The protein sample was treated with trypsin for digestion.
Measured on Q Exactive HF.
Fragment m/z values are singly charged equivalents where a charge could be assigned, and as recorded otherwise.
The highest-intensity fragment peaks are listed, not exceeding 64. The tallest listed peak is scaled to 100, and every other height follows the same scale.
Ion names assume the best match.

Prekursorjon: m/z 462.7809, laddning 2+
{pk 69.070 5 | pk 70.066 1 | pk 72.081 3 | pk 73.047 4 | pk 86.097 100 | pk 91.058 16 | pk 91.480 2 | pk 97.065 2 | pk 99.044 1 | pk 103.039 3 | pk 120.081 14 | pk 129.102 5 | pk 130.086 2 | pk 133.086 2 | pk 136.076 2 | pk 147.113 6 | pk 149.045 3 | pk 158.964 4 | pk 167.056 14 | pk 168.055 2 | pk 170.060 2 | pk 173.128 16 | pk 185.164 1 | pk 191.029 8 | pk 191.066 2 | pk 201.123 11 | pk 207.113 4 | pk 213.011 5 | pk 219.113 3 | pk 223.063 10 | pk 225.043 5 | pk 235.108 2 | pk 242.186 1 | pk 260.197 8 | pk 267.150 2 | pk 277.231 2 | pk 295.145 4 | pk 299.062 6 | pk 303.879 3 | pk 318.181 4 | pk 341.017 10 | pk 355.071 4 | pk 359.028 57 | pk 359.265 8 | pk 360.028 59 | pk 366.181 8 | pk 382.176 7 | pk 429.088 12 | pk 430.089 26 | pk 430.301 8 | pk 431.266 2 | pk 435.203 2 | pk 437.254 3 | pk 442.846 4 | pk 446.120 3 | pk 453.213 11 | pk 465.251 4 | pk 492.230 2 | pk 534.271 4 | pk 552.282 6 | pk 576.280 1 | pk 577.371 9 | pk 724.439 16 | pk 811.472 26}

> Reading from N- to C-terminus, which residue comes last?
Lysine (K).

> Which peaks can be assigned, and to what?
147.113 → y_1+
260.197 → y_2+
359.265 → y_3+
430.301 → y_4+
577.371 → y_5+
724.439 → y_6+
811.472 → y_7+
201.123 → b_2+
129.102 → y_1-H2O+
130.086 → y_1-NH3+
242.186 → y_2-H2O+
173.128 → a_2+
318.181 → internal-FAV
366.181 → internal-FFA
382.176 → internal-SFF
431.266 → internal-FAVL
453.213 → internal-SFFA
465.251 → internal-FFAV
72.081 → imm. V
86.097 → imm. L/I
120.081 → imm. F

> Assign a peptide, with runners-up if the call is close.
ISFFAVLK (confidence 99%)